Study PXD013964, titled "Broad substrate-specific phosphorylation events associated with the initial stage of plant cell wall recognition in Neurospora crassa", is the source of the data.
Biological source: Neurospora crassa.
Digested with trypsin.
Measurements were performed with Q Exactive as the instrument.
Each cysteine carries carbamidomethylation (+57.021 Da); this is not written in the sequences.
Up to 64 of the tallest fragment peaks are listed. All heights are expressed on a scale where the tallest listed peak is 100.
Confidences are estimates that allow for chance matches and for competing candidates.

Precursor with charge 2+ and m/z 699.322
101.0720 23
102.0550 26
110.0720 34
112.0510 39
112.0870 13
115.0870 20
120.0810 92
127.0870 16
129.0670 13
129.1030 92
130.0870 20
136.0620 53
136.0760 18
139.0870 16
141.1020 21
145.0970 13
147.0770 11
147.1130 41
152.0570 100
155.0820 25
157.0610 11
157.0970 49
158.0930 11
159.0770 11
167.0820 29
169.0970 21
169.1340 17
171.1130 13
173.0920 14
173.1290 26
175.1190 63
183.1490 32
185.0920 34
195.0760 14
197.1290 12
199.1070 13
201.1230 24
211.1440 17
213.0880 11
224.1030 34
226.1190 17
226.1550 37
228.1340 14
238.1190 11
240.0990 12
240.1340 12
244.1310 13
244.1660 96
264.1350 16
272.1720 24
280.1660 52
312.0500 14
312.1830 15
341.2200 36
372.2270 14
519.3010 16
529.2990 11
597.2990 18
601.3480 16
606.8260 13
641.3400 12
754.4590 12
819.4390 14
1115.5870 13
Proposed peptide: SPGS(ph)GLSNVFGAPK - 0.60; or S(ph)PGSGLSNVFGAPK - 0.30
Protein's organism: Neurospora crassa; Neutral mass: 1396.629 Da
Fragment assignments (first sequence):
120.08	imm F
129.10	y1-H2O
130.09	y1-NH3
147.11	y1
157.10	a2
167.08	b2-H2O
185.09	b2
224.10	b3-H2O
226.12	GAP internal
226.16	y2-H2O
244.17	y2
372.23	y4
519.30	y5
606.83	y13-H3PO4^2
819.44	y8
1115.59	y12-H3PO4